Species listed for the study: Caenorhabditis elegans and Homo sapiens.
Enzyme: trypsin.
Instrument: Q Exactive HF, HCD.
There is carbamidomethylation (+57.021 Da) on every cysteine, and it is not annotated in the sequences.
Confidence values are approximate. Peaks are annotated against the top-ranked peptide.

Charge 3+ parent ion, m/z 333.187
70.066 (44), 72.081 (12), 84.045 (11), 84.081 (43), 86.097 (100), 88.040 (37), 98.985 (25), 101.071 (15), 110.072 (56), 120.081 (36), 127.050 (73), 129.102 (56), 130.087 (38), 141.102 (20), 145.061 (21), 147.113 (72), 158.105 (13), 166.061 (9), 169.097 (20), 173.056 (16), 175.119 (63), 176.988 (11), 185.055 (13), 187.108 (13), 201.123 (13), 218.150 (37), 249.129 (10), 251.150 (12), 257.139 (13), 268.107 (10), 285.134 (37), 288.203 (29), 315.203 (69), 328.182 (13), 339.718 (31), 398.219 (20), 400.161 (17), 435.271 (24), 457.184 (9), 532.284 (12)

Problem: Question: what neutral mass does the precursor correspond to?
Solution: 996.539 Da, from (m/z − 1.00728) × 3.

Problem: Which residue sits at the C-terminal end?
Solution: The residue is lysine (K).

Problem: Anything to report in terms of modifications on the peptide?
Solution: None.

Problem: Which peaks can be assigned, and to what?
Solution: immonium P at 70.066; immonium K-NH3 at 84.081; immonium L/I at 86.097; immonium D at 88.040; immonium H at 110.072; immonium F at 120.081; y1-H2O at 129.102; y1-NH3 at 130.087; internal-PA-CO at 141.102; a2 at 145.061; y1 at 147.113; y3²⁺ at 158.105; internal-PA at 169.097; b2 at 173.056; y2-NH3 at 201.123; y2 at 218.150; internal-HL at 251.150; internal-FH-CO at 257.139; internal-FH at 285.134; y3 at 315.203; y6²⁺ at 339.718; internal-FHL at 398.219; internal-DFH at 400.161; b4 at 457.184

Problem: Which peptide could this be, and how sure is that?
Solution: GDFHLLPAK (confidence 99%)

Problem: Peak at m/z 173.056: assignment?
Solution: m/z 173.056 represents b2, namely the first 2 residues (GD), charge 1+.